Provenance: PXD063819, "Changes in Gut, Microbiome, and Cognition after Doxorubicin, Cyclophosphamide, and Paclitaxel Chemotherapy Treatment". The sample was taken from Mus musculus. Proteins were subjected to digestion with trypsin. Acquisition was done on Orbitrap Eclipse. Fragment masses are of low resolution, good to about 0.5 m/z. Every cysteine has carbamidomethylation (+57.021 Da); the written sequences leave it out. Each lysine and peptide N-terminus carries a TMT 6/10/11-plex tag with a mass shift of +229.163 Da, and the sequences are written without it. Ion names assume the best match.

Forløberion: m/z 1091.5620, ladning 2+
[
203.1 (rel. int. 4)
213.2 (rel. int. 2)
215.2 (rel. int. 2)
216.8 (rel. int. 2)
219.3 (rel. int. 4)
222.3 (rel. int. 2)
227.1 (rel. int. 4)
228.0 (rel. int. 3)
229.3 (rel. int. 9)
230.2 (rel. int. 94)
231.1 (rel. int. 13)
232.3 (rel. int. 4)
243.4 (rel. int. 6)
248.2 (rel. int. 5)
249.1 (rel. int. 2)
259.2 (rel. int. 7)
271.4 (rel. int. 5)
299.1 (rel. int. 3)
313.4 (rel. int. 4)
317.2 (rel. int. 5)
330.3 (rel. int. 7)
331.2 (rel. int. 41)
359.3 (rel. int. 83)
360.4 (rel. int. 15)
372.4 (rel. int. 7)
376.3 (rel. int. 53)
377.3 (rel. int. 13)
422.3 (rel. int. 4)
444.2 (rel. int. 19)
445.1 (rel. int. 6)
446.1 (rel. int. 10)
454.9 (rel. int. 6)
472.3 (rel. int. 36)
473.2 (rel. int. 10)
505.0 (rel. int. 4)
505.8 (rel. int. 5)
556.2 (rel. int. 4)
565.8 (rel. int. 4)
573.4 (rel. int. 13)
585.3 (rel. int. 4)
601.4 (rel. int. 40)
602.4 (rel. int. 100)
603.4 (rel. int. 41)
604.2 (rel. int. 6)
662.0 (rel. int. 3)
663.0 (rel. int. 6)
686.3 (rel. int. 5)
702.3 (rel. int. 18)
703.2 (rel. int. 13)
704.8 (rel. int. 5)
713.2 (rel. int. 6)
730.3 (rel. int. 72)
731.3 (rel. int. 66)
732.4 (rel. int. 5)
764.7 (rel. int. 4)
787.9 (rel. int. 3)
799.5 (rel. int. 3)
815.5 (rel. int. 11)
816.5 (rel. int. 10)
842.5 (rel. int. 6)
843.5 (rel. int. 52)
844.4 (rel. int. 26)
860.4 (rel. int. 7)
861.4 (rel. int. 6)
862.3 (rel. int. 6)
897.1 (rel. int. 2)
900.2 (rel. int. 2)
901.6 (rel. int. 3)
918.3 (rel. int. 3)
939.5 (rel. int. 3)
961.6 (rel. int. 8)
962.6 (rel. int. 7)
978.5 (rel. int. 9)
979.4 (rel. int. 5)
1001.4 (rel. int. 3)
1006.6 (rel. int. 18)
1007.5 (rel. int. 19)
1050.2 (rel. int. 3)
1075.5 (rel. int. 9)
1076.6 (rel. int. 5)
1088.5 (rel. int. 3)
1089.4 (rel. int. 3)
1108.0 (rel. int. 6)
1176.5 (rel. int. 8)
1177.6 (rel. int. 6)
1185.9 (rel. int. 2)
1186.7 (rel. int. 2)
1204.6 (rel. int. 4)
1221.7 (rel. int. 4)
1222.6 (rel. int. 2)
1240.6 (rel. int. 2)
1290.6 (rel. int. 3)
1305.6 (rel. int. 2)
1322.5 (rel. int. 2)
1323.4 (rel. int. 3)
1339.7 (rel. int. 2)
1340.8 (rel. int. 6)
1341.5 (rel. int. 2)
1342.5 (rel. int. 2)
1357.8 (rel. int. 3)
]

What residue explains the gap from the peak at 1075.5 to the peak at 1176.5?
Delta = 101.0; match: threonine (T) (residue mass 101.0).

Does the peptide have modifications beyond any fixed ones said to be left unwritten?
No modification to report.

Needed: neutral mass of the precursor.
The neutral mass is 2181.109 Da, from (m/z − 1.00728) × 2.

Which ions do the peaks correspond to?
331.2 [a1], 359.3 [b1], 360.4 [b1 iso1], 376.3 [y1], 377.3 [y1 iso1], 444.2 [a2], 472.3 [b2], 473.2 [b2 iso1], 573.4 [a3], 585.3 [y3-NH3], 601.4 [b3], 602.4 [y3], 603.4 [y3 iso1], 702.3 [a4], 730.3 [b4], 815.5 [a5], 842.5 [y5-H2O], 843.5 [b5], 844.4 [b5 iso1], 961.6 [y6], 978.5 [a6], 1006.6 [b6], 1075.5 [y7], 1076.6 [y7 iso1], 1176.5 [y8], 1177.6 [y8 iso1], 1204.6 [b8-NH3], 1221.7 [b8], 1222.6 [b8 iso1], 1305.6 [b9-NH3], 1339.7 [y9]

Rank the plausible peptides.
EIEELYTNTEEPEK [confident]

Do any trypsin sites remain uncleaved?
The peptide contains none.

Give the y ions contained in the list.
y1, y3, y6, y7, y8 and y9.

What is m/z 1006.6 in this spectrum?
At m/z 1006.6: b6, corresponding to the first 6 residues (EIEELY), charge 1+.

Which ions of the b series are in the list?
b1, b2, b3, b4, b5, b6 and b8.